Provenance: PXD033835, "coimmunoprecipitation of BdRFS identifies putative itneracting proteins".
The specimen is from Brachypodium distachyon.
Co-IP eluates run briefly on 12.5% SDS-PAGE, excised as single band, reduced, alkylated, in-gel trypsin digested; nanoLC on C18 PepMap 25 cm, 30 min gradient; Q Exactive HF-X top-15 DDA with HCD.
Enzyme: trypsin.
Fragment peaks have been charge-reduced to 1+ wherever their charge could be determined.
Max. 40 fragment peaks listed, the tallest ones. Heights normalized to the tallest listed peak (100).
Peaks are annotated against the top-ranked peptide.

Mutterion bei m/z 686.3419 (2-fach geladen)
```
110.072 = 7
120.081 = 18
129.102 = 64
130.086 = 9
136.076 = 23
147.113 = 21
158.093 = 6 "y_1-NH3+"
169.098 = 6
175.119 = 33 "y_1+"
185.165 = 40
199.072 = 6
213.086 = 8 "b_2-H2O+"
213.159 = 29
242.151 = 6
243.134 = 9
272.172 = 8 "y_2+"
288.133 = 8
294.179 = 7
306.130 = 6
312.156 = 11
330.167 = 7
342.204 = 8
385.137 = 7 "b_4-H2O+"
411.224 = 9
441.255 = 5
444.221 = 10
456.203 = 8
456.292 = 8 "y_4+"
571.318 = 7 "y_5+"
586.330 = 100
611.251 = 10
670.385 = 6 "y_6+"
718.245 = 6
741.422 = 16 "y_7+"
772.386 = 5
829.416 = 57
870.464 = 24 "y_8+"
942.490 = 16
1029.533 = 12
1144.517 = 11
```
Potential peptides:
  ETDGVEAVDLAPR 99%
Share of listed intensity explained: 19%
Backbone bonds with an ion: 7 of 12
Protein's organism: Brachypodium distachyon